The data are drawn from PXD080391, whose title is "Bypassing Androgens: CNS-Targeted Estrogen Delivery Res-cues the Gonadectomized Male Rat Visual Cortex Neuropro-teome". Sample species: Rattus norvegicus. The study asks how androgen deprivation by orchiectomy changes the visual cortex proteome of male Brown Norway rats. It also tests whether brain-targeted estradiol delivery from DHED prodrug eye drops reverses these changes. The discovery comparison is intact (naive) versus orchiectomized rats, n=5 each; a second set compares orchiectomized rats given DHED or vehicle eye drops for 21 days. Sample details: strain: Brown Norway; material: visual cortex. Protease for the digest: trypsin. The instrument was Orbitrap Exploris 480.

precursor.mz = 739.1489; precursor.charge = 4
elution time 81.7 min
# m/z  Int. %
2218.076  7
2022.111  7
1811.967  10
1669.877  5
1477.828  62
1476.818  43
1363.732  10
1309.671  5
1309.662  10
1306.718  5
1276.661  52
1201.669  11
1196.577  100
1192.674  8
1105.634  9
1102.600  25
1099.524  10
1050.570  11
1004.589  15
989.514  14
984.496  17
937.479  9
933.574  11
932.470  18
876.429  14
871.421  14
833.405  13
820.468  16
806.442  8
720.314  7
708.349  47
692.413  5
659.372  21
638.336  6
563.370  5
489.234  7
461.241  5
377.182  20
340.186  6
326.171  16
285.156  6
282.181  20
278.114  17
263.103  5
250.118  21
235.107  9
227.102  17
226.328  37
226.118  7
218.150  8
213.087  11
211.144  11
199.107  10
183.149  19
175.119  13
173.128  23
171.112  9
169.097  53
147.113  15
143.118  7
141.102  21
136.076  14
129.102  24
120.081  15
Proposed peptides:
1. DFAEKELVPIAAQLDKEHLFPTSQVK - high
Modified residues: none
Theoretical neutral mass: 2952.5597 Da
Precursor error: +2.3 ppm
Share of listed intensity explained: 15%
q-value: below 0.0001
Protein match: Short-chain specific acyl-CoA dehydrogenase, mitochondrial (Acads, P15651)
Residues: 47-72
Taxon: Rattus norvegicus
Measured neutral mass: 2952.566 Da
Labelled peaks: 147.11 -> y1 | 659.37 -> y6 | 806.44 -> y7 | 1669.88 -> y14 | 1811.97 -> y16 | 2022.11 -> y18 | 263.10 -> b2 | 720.31 -> b6 | 833.41 -> b7 | 932.47 -> b8 | 129.10 -> y1-H2O | 235.11 -> a2 | 120.08 -> imm. F